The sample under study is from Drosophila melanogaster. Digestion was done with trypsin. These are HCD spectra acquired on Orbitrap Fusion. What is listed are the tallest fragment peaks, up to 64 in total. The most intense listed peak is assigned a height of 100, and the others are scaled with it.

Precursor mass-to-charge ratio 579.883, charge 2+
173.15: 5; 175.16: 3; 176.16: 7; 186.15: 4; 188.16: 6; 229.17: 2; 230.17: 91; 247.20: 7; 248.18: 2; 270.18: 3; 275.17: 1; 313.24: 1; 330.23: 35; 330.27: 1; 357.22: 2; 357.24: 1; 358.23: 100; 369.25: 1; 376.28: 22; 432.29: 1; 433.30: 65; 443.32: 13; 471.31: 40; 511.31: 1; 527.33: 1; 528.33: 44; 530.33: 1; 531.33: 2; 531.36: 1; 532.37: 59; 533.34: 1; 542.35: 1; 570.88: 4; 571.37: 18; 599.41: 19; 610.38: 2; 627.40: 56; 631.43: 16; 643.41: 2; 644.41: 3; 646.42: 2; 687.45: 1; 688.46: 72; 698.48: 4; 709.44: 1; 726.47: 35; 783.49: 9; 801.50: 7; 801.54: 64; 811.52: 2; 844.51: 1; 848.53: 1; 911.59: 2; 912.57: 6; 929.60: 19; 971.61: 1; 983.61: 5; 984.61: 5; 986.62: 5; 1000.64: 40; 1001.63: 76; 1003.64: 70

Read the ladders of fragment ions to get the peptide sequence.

With a charge of 2+, the precursor at m/z 579.883 amounts to 1157.751 Da as a neutral molecule.

y series, C-terminal end first, starting from the mass of water plus a proton (19.018):
y1 376.28: +357.26 = K(+229.16)
y2 433.30: +57.02 = G
y3 532.37: +99.07 = V
y4 631.43: +99.06 = V
y5 688.46: +57.03 = G
y6 801.54: +113.08 = L/I
What remains between the final y ion and the whole peptide (MH+)? 357.22 = Q with the terminal +229.16

b series, read from the N-terminus, starting from a proton (1.007):
b1 358.23: +357.22 = Q with the terminal +229.16
b2 471.31: +113.08 = L/I
b3 528.33: +57.02 = G
b4 627.40: +99.07 = V
b5 726.47: +99.07 = V
b6 783.49: +57.02 = G
Whole peptide (MH+, less water) minus the last b ion: 357.26 = K(+229.16)

[+229.1629]-QLGVVGK[+229.1629] matches; calculated mass 1157.754 Da. The steps do not tell L from I, so the letters chosen there are not shown by the ladders.

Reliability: very strong, 99%
Assigned peaks:
m/z 230.17: whole tag
m/z 270.18: int LGV
m/z 330.23: a1+
m/z 358.23: b1+
m/z 369.25: int LGVV
m/z 376.28: y1+
m/z 433.30: y2+
m/z 443.32: a2+
m/z 471.31: b2+
m/z 511.31: b3-NH3+
m/z 528.33: b3+
m/z 532.37: y3+
m/z 570.88: prec-H2O++
m/z 571.37: prec-NH3++
m/z 599.41: a4+
m/z 610.38: b4-NH3+
m/z 627.40: b4+
m/z 631.43: y4+
m/z 688.46: y5+
m/z 698.48: a5+
m/z 709.44: b5-NH3+
m/z 726.47: b5+
m/z 783.49: b6+
m/z 801.54: y6+